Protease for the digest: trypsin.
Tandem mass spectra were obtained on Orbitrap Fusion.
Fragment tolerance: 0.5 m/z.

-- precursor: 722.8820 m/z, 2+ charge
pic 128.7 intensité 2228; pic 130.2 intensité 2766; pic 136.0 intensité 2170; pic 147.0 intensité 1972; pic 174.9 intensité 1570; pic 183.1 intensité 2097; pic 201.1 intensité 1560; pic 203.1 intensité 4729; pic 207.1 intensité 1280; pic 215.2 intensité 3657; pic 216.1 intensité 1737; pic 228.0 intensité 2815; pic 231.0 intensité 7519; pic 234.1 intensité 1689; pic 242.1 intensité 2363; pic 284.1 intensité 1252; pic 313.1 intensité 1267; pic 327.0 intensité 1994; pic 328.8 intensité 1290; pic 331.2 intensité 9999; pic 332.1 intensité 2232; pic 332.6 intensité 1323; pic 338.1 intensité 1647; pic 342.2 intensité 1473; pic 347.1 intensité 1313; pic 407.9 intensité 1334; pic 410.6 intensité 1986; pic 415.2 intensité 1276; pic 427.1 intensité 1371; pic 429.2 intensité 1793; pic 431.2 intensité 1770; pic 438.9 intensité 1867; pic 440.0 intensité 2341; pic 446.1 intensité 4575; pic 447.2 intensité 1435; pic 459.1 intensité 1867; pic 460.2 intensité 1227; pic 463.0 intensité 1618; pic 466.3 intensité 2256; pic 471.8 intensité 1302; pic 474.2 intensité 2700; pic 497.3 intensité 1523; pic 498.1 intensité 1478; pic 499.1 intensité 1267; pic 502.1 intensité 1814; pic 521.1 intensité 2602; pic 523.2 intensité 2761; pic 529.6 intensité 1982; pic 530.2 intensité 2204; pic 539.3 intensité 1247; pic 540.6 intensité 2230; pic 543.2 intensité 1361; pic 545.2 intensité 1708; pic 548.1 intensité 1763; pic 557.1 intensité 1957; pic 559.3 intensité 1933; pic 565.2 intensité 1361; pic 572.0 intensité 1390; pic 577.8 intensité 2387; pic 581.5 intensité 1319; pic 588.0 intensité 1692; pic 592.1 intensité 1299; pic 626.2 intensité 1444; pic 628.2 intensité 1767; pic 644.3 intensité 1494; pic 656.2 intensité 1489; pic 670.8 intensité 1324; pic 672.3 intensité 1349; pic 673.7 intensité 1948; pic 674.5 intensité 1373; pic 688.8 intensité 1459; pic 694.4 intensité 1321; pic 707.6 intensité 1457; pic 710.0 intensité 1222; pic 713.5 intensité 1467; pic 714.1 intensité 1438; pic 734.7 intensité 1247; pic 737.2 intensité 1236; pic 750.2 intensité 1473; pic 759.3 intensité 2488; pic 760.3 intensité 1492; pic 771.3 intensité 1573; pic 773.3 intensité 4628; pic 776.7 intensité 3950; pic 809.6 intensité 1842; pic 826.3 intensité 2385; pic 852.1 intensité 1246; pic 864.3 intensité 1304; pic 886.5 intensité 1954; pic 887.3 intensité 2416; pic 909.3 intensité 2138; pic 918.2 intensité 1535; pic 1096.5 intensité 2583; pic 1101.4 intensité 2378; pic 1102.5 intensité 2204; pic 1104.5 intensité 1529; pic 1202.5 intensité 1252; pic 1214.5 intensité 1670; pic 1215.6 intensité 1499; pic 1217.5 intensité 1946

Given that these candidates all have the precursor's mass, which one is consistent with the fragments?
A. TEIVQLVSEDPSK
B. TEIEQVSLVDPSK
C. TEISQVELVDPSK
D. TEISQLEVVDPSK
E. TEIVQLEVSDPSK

The answer is D.

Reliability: firm
Explained peaks: y1 +K (147.0); y2 +S (234.1); y3 +P (331.2); y4 +D (446.1); y5 +V (545.2); y6 +V (644.3); y7 +E (773.3); y8 +L (886.5); y10 +SQ (1101.4); y11 +I (1214.5); b2 +TE (231.0); b4 +IS (431.2); b5 +Q (559.3); b6 +L (672.3); y3-18 (313.1); y6-18 (626.2); a2 (203.1); y4+i (447.2); y11+i (1215.6)